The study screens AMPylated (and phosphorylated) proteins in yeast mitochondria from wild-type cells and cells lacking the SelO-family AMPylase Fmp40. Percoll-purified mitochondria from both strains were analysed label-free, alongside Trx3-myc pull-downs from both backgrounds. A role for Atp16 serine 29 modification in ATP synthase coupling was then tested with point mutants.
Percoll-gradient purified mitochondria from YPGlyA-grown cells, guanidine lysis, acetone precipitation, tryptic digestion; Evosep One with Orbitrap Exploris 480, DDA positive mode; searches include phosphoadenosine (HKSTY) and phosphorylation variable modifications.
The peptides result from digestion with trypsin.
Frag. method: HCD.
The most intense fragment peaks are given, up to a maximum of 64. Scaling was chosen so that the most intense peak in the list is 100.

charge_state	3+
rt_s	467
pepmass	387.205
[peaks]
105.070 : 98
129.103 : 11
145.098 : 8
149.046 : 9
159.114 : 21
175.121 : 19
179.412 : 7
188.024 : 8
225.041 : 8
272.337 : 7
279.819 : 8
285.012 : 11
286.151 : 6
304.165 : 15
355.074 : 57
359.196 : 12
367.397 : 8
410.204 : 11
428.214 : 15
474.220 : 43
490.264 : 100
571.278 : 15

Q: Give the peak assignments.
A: y(1) 175.121, y(2) 304.165, y(4) 490.264, b(3) 359.196, b(4) 474.220, b(5) 571.278, y(2)-H2O 286.151

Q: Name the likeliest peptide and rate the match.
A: KETDPVSVER
Probability correct: 0.99

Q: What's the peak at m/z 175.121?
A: m/z 175.121 is due to y(1), that is, the last residue (R), charge 1+.